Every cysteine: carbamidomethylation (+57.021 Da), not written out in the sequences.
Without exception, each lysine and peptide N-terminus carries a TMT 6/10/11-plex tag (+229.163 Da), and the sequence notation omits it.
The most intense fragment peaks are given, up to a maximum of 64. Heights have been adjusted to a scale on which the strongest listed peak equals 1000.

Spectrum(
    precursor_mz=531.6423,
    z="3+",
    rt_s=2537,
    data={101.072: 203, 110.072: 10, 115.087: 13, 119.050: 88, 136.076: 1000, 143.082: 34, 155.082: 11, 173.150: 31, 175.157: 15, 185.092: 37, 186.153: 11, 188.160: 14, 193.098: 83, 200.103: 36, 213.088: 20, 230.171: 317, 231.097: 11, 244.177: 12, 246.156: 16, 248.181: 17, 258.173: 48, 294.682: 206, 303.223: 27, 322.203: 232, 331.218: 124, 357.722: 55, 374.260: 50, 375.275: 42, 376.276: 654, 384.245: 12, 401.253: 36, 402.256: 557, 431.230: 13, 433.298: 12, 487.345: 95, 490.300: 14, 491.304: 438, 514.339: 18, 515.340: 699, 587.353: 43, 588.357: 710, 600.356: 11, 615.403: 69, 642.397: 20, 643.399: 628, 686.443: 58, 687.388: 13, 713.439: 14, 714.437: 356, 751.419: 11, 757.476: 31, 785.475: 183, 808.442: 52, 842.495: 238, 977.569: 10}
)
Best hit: TAIQAAGYPDK, 0.99
Modified residues: only the fixed ones; Calculated monoisotopic mass: 1591.8976 Da; Precursor mass error: +4.7 ppm; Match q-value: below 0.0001; Protein match: Beta-enolase (Eno3, P21550); Protein positions: 229-239; Observed mass: 1591.905 Da
Peak labels:
| m/z | ion |
|---|---|
| 136.076 | imm. Y |
| 588.357 | y3 |
| 515.340 | b3 |
| 376.276 | y1 |
| 643.399 | b4 |
| 402.256 | b2 |
| 491.304 | y2 |
| 714.437 | b5 |
| 230.171 | tag ion |
| 842.495 | b7 |
| 294.682 | y3^2 |
| 101.072 | imm. Q |
| 785.475 | b6 |
| 331.218 | b1 |
| 487.345 | a3 |
| 615.403 | a4 |
| 686.443 | a5 |
| 808.442 | y5 |
| 374.260 | a2 |
| 185.092 | int. PD-CO |
| 200.103 | int. QA |
| 143.082 | int. AA |
| 757.476 | a6 |
| 303.223 | a1 |
| 213.088 | int. PD |
| 246.156 | y2^2 |
| 115.087 | int. AA-CO |
| 384.245 | b2-H2O |
| 751.419 | y4 |

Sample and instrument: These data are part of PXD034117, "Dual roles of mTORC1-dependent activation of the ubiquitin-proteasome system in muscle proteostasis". Source organism: Mus musculus. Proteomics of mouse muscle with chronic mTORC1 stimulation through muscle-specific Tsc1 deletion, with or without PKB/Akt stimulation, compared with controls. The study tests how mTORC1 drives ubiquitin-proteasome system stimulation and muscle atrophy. Gastrocnemius or tibialis anterior lysed in SDC, trypsin digested, TMT 10-plex labeled, high-pH fractionated into 12 fractions; nanoLC (EASY-nLC 1000, C18, 90 min gradient) on Q Exactive HF, HCD. The sample: material: skeletal muscle. For digestion, trypsin was used. MS used: Q Exactive HF.